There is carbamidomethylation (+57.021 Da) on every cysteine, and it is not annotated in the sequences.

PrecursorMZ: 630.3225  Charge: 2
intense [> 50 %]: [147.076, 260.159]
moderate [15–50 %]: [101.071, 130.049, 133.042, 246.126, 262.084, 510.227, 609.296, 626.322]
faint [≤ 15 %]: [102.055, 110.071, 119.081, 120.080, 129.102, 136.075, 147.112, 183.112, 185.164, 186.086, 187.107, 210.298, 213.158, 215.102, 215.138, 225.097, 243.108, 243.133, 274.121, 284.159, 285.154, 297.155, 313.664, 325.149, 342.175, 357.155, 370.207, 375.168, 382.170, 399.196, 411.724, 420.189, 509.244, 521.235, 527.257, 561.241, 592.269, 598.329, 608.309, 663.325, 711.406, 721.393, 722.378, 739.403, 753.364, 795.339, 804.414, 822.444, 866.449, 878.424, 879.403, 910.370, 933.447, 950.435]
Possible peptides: {"QNVGQVITCLQ": "99%"}
Mods: only the fixed ones
Calculated monoisotopic mass: 1258.6340 Da
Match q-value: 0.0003
Precursor neutral mass: 1258.630 Da
Fragment ions:
147.08	y1
260.16	y2
130.05	y1-17
626.32	b6
609.30	b6-17
262.08	int TC
246.13	int CL-28
133.04	imm(C(cam))
510.23	b5-17
101.07	a1
274.12	int CL
342.18	b3
325.15	b3-17
527.26	b5
243.13	y2-17
375.17	int ITC
285.15	int VGQ
722.38	b7-17
608.31	b6-18
739.40	b7
243.11	b2
420.19	y3
399.20	b4
521.24	y4
382.17	b4-17
185.16	int VI-28
822.44	b8-18
213.16	int VI
721.39	b7-18
215.14	int IT
357.16	int ITC-18
509.24	b5-18
598.33	a6
225.10	b2-18
186.09	int GQ
711.41	a7

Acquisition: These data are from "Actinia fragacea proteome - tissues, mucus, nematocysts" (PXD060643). Species: Actinia fragacea. Protein cleavage by trypsin. Which instrument and fragmentation? Q Exactive HF and HCD.